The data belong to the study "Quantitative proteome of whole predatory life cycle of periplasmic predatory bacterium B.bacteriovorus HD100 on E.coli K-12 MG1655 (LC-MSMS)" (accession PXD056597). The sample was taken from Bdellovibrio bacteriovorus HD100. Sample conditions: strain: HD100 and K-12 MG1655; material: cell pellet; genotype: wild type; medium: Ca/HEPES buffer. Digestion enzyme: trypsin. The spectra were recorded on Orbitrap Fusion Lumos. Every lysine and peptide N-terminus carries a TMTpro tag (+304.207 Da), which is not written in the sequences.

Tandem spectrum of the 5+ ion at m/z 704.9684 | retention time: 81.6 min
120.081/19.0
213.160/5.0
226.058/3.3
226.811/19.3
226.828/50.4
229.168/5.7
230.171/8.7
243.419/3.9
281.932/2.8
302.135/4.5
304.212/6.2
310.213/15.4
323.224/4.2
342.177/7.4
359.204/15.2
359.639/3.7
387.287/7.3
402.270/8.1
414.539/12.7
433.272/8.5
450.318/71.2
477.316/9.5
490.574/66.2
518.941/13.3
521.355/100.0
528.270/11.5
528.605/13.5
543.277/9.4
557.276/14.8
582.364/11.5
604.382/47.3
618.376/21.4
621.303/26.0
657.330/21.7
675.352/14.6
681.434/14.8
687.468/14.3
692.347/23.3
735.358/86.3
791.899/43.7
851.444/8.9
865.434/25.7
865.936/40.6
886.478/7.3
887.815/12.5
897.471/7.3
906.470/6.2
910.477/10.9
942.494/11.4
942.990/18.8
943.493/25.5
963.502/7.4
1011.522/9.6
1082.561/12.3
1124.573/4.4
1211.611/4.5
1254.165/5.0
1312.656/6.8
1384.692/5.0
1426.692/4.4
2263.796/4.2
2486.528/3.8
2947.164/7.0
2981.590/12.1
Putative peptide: NFHEGSHQIDIFPVLVATEATHTEALPSR
Confidence: strong, 90%
Molecular formula: C151[13C]7H243N41[15N]2O48
Calculated mass: 3519.8071 Da
Explained intensity: 43%
Cleavages seen: 13 of 28
Protein: Schlafen group 3-like DNA/RNA helicase domain-containing protein (Bd2676, Q6MJU2)
Protein positions: 111-139
Species: Bdellovibrio bacteriovorus
Measured neutral mass: 3519.806 Da
Order taken from the database: N1-H7, I9-D10, P13-V14, L15-V16, H22-L26, P27-R29
Assigned peaks: imm F at 120.081; int ATE at 302.135; int PVL at 310.213; y3-NH3 at 342.177; y3 at 359.204; b8³⁺ at 414.539; b10³⁺ at 490.574; b11³⁺ at 528.270; b11³⁺ iso1 at 528.605; b7²⁺ at 557.276; b8²⁺ at 621.303; y13²⁺ at 692.347; b10²⁺ at 735.358; b11²⁺ at 791.899; b12²⁺ at 865.434; b12²⁺ iso1 at 865.936; y8 at 910.477; b14²⁺ at 963.502; y9 at 1011.522; y10 at 1082.561; y11 at 1211.611; y12 at 1312.656